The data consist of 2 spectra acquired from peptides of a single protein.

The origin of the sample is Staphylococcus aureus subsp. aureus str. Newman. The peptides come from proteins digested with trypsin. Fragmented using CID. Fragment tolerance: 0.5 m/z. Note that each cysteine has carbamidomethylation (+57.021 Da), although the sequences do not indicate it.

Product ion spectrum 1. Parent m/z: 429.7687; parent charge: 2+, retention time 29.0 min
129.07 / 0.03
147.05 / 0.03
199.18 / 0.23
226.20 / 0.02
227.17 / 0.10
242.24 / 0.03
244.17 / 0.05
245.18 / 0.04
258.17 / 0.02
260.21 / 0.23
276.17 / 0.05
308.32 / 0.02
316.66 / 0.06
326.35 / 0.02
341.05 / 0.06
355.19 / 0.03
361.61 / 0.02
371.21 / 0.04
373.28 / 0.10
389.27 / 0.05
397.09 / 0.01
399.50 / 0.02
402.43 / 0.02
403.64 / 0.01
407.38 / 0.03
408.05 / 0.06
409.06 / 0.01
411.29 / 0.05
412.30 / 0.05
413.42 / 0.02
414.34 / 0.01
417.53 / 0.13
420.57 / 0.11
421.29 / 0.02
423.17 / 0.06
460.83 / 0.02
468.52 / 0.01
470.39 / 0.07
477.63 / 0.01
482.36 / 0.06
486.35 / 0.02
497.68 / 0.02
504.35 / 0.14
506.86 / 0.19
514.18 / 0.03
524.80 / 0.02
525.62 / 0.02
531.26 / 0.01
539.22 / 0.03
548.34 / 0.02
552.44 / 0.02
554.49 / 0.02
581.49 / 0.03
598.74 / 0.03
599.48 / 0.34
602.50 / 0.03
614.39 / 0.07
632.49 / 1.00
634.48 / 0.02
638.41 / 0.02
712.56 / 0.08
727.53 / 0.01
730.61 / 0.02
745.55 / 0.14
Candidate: IIKDELK
Chance of being right: 0.99
Peaks accounted for:
129.07 / 0.03 (none)
147.05 / 0.03 (y1)
199.18 / 0.23 (a2)
226.20 / 0.02 (none)
227.17 / 0.10 (b2)
242.24 / 0.03 (y2-H2O)
244.17 / 0.05 (none)
245.18 / 0.04 (none)
258.17 / 0.02 (none)
260.21 / 0.23 (y2)
276.17 / 0.05 (none)
308.32 / 0.02 (none)
316.66 / 0.06 (none)
326.35 / 0.02 (none)
341.05 / 0.06 (none)
355.19 / 0.03 (none)
361.61 / 0.02 (none)
371.21 / 0.04 (none)
373.28 / 0.10 (y6^2+)
389.27 / 0.05 (y3)
397.09 / 0.01 (none)
399.50 / 0.02 (none)
402.43 / 0.02 (none)
403.64 / 0.01 (none)
407.38 / 0.03 (none)
408.05 / 0.06 (none)
409.06 / 0.01 (none)
411.29 / 0.05 (none)
412.30 / 0.05 (none)
413.42 / 0.02 (none)
414.34 / 0.01 (none)
417.53 / 0.13 (none)
420.57 / 0.11 (parent-H2O^2+)
421.29 / 0.02 (none)
423.17 / 0.06 (none)
460.83 / 0.02 (none)
468.52 / 0.01 (none)
470.39 / 0.07 (b4)
477.63 / 0.01 (none)
482.36 / 0.06 (none)
486.35 / 0.02 (y4-H2O)
497.68 / 0.02 (none)
504.35 / 0.14 (y4)
506.86 / 0.19 (none)
514.18 / 0.03 (none)
524.80 / 0.02 (none)
525.62 / 0.02 (none)
531.26 / 0.01 (none)
539.22 / 0.03 (none)
548.34 / 0.02 (none)
552.44 / 0.02 (none)
554.49 / 0.02 (none)
581.49 / 0.03 (b5-H2O)
598.74 / 0.03 (none)
599.48 / 0.34 (b5)
602.50 / 0.03 (none)
614.39 / 0.07 (y5-H2O)
632.49 / 1.00 (y5)
634.48 / 0.02 (none)
638.41 / 0.02 (none)
712.56 / 0.08 (b6)
727.53 / 0.01 (none)
730.61 / 0.02 (none)
745.55 / 0.14 (y6)

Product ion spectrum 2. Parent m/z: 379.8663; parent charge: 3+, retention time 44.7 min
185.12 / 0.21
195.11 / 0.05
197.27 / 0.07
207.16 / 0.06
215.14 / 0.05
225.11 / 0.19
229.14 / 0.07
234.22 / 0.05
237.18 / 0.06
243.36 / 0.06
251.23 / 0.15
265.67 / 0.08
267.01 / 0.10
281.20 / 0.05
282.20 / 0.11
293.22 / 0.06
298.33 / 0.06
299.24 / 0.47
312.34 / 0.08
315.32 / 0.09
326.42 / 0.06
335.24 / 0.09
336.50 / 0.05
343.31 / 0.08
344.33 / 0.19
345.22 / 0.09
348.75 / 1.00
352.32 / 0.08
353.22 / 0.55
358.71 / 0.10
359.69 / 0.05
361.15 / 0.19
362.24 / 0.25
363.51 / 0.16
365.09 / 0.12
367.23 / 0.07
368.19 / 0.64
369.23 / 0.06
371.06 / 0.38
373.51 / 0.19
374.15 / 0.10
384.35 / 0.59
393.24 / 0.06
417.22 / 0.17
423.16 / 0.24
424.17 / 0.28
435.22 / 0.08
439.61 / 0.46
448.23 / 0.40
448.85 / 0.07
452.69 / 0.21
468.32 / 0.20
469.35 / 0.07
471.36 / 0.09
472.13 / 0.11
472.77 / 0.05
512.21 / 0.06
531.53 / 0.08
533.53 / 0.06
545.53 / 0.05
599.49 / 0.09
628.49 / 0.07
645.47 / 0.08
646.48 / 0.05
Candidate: EIQAPMVGHR
Chance of being right: 0.99
Peaks accounted for:
185.12 / 0.21 (y3^2+)
195.11 / 0.05 (none)
197.27 / 0.07 (none)
207.16 / 0.06 (none)
215.14 / 0.05 (a2)
225.11 / 0.19 (b2-H2O)
229.14 / 0.07 (none)
234.22 / 0.05 (none)
237.18 / 0.06 (none)
243.36 / 0.06 (none)
251.23 / 0.15 (none)
265.67 / 0.08 (none)
267.01 / 0.10 (none)
281.20 / 0.05 (none)
282.20 / 0.11 (none)
293.22 / 0.06 (none)
298.33 / 0.06 (none)
299.24 / 0.47 (y8^3+)
312.34 / 0.08 (none)
315.32 / 0.09 (none)
326.42 / 0.06 (none)
335.24 / 0.09 (none)
336.50 / 0.05 (none)
343.31 / 0.08 (none)
344.33 / 0.19 (none)
345.22 / 0.09 (none)
348.75 / 1.00 (y6^2+)
352.32 / 0.08 (none)
353.22 / 0.55 (b3-H2O)
358.71 / 0.10 (none)
359.69 / 0.05 (none)
361.15 / 0.19 (none)
362.24 / 0.25 (none)
363.51 / 0.16 (none)
365.09 / 0.12 (none)
367.23 / 0.07 (none)
368.19 / 0.64 (none)
369.23 / 0.06 (none)
371.06 / 0.38 (b3)
373.51 / 0.19 (none)
374.15 / 0.10 (parent-H2O^3+)
384.35 / 0.59 (y7^2+)
393.24 / 0.06 (none)
417.22 / 0.17 (none)
423.16 / 0.24 (none)
424.17 / 0.28 (b4-H2O)
435.22 / 0.08 (none)
439.61 / 0.46 (none)
448.23 / 0.40 (y8^2+)
448.85 / 0.07 (none)
452.69 / 0.21 (none)
468.32 / 0.20 (y4)
469.35 / 0.07 (y4 isotope)
471.36 / 0.09 (none)
472.13 / 0.11 (none)
472.77 / 0.05 (none)
512.21 / 0.06 (none)
531.53 / 0.08 (none)
533.53 / 0.06 (none)
545.53 / 0.05 (none)
599.49 / 0.09 (y5)
628.49 / 0.07 (none)
645.47 / 0.08 (none)
646.48 / 0.05 (none)

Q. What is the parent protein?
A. Aminotransferase, class V (NWMN_1616, A0A0H3K8Z8).

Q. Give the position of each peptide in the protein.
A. EIQAPMVGHR (23-32), IIKDELK (313-319).

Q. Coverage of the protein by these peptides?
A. The protein has 386 residues and they cover 17 of them (4%).